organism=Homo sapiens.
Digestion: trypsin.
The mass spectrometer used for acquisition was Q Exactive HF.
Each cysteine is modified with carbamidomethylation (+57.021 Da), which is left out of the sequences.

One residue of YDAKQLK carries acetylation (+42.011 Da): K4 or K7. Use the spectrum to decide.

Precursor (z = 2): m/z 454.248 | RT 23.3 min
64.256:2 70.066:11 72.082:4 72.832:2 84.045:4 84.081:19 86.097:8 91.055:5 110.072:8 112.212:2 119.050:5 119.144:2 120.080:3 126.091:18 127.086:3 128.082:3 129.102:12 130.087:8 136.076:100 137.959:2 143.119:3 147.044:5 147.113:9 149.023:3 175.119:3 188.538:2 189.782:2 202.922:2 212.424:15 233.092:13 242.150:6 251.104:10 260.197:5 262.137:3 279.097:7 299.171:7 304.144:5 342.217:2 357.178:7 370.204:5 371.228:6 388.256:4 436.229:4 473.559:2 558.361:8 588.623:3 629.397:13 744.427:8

YDAK[+42.0106]QLK, with K4 as the site. On the basis of y1 at 147.113, y2 at 260.197 and y3 at 388.256, the site that fits is K4, not K7.

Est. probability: 99%
Matched peaks:
- 84.045: imm. Q-17
- 84.081: imm. K-17
- 86.097: imm. L/I
- 126.091: imm. K(ac)-17
- 129.102: y1-18
- 130.087: y1-17
- 136.076: imm. Y
- 143.119: imm. K(ac)
- 147.113: y1
- 242.150: int(AK[+42.0106])
- 251.104: a2
- 260.197: y2
- 279.097: b2
- 299.171: int(K[+42.0106]Q)
- 357.178: int(DAK[+42.0106])
- 371.228: y3-17
- 388.256: y3
- 558.361: y4
- 629.397: y5
- 744.427: y6